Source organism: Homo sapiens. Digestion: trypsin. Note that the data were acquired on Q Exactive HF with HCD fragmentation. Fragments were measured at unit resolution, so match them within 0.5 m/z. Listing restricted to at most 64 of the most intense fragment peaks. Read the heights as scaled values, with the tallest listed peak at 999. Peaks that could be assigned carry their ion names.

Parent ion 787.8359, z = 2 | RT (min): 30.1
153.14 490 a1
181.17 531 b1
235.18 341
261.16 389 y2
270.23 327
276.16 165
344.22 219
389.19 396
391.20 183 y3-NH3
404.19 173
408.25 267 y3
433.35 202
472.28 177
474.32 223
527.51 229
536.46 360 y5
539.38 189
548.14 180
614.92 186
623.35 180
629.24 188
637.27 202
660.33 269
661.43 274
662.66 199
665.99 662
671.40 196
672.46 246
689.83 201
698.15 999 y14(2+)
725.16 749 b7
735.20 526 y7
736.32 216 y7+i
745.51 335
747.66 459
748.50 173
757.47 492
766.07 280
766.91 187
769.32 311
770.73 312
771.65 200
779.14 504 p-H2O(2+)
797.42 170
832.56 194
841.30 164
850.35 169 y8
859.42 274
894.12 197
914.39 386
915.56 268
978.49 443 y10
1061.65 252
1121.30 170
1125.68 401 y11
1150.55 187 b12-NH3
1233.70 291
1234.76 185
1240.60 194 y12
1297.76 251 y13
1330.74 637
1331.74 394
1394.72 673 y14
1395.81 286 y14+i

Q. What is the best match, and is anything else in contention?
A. [+43.0058]-HPGDFGADAQGAM[+15.9949]NK
Probability correct: 90%

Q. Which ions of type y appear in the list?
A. y2, y3, y5, y7, y8, y10, y11, y12, y13 and y14.

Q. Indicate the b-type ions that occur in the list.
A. b1 and b7.

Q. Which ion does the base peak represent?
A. The ion y14(2+) gives the peak at m/z 698.15; it corresponds to the last 14 residues (PGDFGADAQGAMNK), charge 2+.